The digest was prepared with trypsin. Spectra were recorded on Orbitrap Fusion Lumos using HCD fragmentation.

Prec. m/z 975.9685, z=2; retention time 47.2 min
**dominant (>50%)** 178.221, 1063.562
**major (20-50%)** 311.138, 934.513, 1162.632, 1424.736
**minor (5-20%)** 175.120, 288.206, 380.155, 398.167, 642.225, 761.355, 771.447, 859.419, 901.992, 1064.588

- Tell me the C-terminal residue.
  That is arginine (R).

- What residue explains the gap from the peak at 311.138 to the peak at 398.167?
  Difference 87.029, in line with serine (S) (residue mass 87.032).

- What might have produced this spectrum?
  [Gln->pyro-Glu]-QAQSEDFVEYQQQVLR [secure, 99%]

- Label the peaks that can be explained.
  y(1) (175.120), y(2) (288.206), b(3) (311.138), b(4)-H2O (380.155), b(4) (398.167), b(6) (642.225), y(6) (771.447), y(7) (934.513), y(8) (1063.562), y(9) (1162.632), y(11) (1424.736)

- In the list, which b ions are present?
  b3, b4 and b6.

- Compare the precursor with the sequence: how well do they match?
  The expected m/z is 975.9632, making the error +5.4 ppm.

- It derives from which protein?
  glycine hydroxymethyltransferase (A0A344TAZ9), residues 335 to 350.

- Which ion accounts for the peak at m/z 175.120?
  m/z 175.120 is due to y(1), that is, the last residue (R), charge 1+.